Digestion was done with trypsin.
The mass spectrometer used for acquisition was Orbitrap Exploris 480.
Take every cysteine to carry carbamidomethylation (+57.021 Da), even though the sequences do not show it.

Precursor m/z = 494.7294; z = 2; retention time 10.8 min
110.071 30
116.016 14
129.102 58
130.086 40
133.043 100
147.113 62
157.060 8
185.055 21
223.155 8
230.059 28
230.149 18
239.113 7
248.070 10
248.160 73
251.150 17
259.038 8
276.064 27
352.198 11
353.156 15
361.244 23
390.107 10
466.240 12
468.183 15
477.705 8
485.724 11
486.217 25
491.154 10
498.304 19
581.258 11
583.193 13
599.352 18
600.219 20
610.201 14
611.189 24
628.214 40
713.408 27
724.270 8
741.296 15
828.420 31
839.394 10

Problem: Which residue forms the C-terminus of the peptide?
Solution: It is lysine (K).

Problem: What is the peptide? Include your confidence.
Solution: {"CDNTHITK": "99%"}

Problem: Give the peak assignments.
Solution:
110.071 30 immonium H
116.016 14 n/a
129.102 58 y1-H2O
130.086 40 y1-NH3
133.043 100 a1
147.113 62 y1
157.060 8 n/a
185.055 21 n/a
223.155 8 internal HI-CO
230.059 28 n/a
230.149 18 y2-H2O
239.113 7 internal TH
248.070 10 a2
248.160 73 y2
251.150 17 internal HI
259.038 8 n/a
276.064 27 b2
352.198 11 internal THI
353.156 15 internal NTH
361.244 23 y3
390.107 10 b3
466.240 12 internal NTHI
468.183 15 internal DNTH
477.705 8 n/a
485.724 11 precursor-H2O++
486.217 25 precursor-NH3++
491.154 10 b4
498.304 19 y4
581.258 11 n/a
583.193 13 n/a
599.352 18 y5
600.219 20 a5
610.201 14 b5-H2O
611.189 24 b5-NH3
628.214 40 b5
713.408 27 n/a
724.270 8 b6-NH3
741.296 15 b6
828.420 31 y7
839.394 10 n/a

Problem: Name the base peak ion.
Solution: m/z 133.043: a1, the first residue (C), charge 1+, minus CO.